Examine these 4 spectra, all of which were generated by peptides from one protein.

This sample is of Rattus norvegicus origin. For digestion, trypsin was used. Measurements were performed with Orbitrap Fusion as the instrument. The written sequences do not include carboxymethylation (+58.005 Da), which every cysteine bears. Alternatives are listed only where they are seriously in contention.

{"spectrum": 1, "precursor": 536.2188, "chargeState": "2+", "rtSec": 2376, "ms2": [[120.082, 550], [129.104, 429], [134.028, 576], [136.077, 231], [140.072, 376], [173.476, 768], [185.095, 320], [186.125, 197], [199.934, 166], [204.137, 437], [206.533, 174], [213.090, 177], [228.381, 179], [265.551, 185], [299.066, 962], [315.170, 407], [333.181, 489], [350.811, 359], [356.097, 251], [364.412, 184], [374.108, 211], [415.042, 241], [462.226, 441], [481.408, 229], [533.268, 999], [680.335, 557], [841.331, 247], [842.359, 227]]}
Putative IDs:
1. ETCFAEEGK, probability 0.99
Matched peaks:
* 533.268 = y5
* 680.335 = y6
* 120.082 = immonium F
* 333.181 = y3
* 462.226 = y4
* 204.137 = y2
* 129.104 = y1-H2O
* 315.170 = y3-H2O
* 374.108 = b3-H2O
* 186.125 = y2-H2O
* 213.090 = b2-H2O

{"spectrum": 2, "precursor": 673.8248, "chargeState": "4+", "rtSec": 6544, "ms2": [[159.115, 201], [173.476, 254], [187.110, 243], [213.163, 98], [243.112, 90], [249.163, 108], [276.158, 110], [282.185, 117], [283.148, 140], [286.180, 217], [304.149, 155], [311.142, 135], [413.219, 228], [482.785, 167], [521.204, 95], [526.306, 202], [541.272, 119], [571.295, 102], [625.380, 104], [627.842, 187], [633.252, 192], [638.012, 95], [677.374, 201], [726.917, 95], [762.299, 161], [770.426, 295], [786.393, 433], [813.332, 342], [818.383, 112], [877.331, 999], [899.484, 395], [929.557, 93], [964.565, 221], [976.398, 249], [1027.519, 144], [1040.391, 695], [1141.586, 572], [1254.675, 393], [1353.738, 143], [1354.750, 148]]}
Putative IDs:
1. RM[Oxidation]PCAEDYLSVVLNQLCVLHEK, probability 0.99
Matched peaks:
* 877.331 = b7
* 1040.391 = b8
* 1141.586 = y9
* 786.393 = y6
* 899.484 = y15-H2O^2
* 1254.675 = y10
* 813.332 = b7-CH4SO
* 770.426 = y13^2
* 976.398 = b8-CH4SO
* 187.110 = int. SV
* 413.219 = y3
* 286.180 = int. SVV
* 526.306 = y4
* 159.115 = int. SV-CO
* 677.374 = y11^2
* 633.252 = b5
* 627.842 = y10^2
* 762.299 = b6
* 304.149 = b2
* 1354.750 = y11 13C
* 1353.738 = y11
* 276.158 = y2
* 625.380 = y5
* 571.295 = y9^2
* 213.163 = int. VL
* 726.917 = y12^2
* 243.112 = int. NQ

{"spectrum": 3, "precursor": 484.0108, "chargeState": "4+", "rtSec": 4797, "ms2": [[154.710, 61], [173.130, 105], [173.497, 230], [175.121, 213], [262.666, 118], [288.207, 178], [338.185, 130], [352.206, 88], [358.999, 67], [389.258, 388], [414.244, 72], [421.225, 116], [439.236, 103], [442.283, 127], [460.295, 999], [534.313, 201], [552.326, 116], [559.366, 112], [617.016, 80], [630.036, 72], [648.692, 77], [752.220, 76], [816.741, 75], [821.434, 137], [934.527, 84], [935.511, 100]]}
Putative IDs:
1. SLHTLFGDKLCTVATLR, probability 0.99
Matched peaks:
* 460.295 = y4
* 389.258 = y3
* 175.121 = y1
* 534.313 = b5-H2O
* 288.207 = y2
* 821.434 = y7
* 338.185 = b3
* 442.283 = y4-H2O
* 552.326 = b5
* 421.225 = b4-H2O
* 559.366 = y5
* 173.130 = a2
* 439.236 = b4
* 352.206 = int. LHT
* 934.527 = y8

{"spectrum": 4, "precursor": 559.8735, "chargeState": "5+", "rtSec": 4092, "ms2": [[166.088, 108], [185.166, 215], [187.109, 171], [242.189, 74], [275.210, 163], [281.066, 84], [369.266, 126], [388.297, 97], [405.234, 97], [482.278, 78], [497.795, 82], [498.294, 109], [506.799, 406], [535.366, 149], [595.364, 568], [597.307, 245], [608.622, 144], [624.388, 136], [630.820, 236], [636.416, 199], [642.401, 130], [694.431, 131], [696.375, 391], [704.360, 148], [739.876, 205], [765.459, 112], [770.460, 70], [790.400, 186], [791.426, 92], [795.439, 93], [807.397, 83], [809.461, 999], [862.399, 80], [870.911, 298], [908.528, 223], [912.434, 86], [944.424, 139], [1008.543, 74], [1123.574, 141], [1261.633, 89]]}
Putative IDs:
1. LVRPEVDVM[Oxidation]CTAFHDNEETFLKK, probability 0.99
Matched peaks:
* 809.461 = b7
* 595.364 = b5
* 870.911 = y14^2
* 630.820 = y10^2
* 908.528 = b8
* 185.166 = a2
* 739.876 = y12^2
* 636.416 = y5
* 790.400 = y13^2
* 275.210 = y2
* 535.366 = y4
* 704.360 = y11^2
* 1123.574 = y9
* 944.424 = y15^2
* 694.431 = b6
* 369.266 = b3
* 765.459 = y6
* 388.297 = y3
* 405.234 = b7^2
* 862.399 = y14-NH3^2
* 482.278 = int. VRPE
* 1008.543 = y8
* 242.189 = int. LK

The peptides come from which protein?
Albumin (ALB, P02768, Homo sapiens).

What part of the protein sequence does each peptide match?
SLHTLFGDKLCTVATLR (89-105), LVRPEVDVMCTAFHDNEETFLKK (139-161), RMPCAEDYLSVVLNQLCVLHEK (469-490), ETCFAEEGK (589-597).

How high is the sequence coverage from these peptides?
That is 71 of 609 residues, so 12%.